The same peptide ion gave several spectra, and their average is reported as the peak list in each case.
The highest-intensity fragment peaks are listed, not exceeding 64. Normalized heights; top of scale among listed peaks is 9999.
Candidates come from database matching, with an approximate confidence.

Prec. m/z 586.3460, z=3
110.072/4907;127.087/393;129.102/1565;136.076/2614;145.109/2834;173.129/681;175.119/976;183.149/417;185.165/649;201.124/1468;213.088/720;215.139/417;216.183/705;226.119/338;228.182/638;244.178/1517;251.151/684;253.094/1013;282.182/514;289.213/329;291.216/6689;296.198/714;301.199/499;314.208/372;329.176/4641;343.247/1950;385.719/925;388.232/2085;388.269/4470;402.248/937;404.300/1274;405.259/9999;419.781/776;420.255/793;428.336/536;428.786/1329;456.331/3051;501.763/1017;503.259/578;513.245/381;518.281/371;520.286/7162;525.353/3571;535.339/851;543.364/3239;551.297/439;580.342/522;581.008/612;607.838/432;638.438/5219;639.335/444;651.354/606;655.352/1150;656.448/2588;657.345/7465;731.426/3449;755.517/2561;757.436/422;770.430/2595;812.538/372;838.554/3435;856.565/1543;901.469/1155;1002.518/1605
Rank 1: [+144.1021]-VVLSLVTMLHDNK[+144.1021]
Confidence: confident
Theoretical neutral mass: 1756.0161 Da
Intensity explained: 77%
Bond coverage: 12 of 12
Assignments:
immonium H 110.072
cleaved tag 145.109
LS-28 internal 173.129
LS internal 201.124
a1 216.183
b1 244.178
LH internal 251.151
HD internal 253.094
y1 291.216
LSL-18 internal 296.198
LSL internal 314.208
y4^2 329.176
b2 343.247
y5^2 385.719
y2-17 388.232
y2 405.259
a3 428.336
b3 456.331
y7^2 501.763
y3-17 503.259
y3 520.286
b4-18 525.353
b4 543.364
y8^2 551.297
parent-18^3 580.342
y9^2 607.838
b5-18 638.438
y4-18 639.335
y10^2 651.354
b5 656.448
y4 657.345
b6 755.517
y12^2 757.436
y5 770.430
b7-18 838.554
b7 856.565
y6 901.469
y7 1002.518

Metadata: Species sampled: Plasmodium falciparum. Tandem mass spectra were obtained by HCD.